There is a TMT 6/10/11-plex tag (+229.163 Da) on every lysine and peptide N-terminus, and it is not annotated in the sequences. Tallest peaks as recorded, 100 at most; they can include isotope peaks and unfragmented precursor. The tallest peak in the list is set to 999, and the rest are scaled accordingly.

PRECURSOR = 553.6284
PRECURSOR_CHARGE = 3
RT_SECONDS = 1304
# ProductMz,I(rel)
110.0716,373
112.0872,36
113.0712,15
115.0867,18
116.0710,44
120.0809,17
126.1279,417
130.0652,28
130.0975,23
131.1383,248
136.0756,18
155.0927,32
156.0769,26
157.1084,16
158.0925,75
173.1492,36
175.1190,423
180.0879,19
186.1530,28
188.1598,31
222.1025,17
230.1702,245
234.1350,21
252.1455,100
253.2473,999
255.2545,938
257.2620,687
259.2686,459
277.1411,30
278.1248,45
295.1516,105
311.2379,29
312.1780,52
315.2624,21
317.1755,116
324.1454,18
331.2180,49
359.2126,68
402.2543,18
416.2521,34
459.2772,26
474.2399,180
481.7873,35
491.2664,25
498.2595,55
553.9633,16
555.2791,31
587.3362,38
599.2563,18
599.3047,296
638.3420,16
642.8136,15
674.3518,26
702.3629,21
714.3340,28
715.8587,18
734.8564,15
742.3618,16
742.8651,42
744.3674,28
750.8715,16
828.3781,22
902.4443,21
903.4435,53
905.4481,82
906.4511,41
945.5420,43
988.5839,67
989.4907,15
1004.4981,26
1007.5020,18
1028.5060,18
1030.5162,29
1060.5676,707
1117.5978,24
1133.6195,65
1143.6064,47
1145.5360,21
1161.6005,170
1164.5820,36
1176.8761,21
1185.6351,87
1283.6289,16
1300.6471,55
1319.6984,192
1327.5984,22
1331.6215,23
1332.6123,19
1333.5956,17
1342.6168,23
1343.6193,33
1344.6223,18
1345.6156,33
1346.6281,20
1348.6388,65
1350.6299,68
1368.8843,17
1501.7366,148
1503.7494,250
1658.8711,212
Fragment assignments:
imm(H) 110.0716
imm(R-NH3) 112.0872
tag reporter 126.1279
tag reporter 131.1383
y1-H2O+ 157.1084
y1-NH3+ 158.0925
y1+ 175.1190
cleaved tag 230.1702
y2-NH3+ 295.1516
y2+ 312.1780
a1+ 331.2180
b1+ 359.2126
b3++ 416.2521
b2+ 474.2399
y3+ 498.2595
internal DKN 587.3362
y4+ 599.3047
b7++ 674.3518
internal DKND 702.3629
y5+ 714.3340
y6+ 828.3781
b4+ 945.5420
b5+ 1060.5676
b6-H2O+ 1143.6064
y7+ 1185.6351
y8-NH3+ 1283.6289
parent+ 1658.8711
Likeliest peptide: EDKNDTWHR - confident, 99%
Modifications: only the fixed ones
Elemental formula: C66[13C]8H113N19[15N]2O22
Precursor error: +3.3 ppm
Explained intensity: 40%
Bonds covered: 8 of 8
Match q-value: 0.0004
Observed mass: 1657.863 Da
Order taken from the database: none

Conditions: Sample: Lathyrus oleraceus subsp. oleraceus. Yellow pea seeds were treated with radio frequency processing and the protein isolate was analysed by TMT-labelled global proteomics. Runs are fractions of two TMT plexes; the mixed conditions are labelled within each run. The protease here was trypsin. Instrument for these spectra: Q Exactive.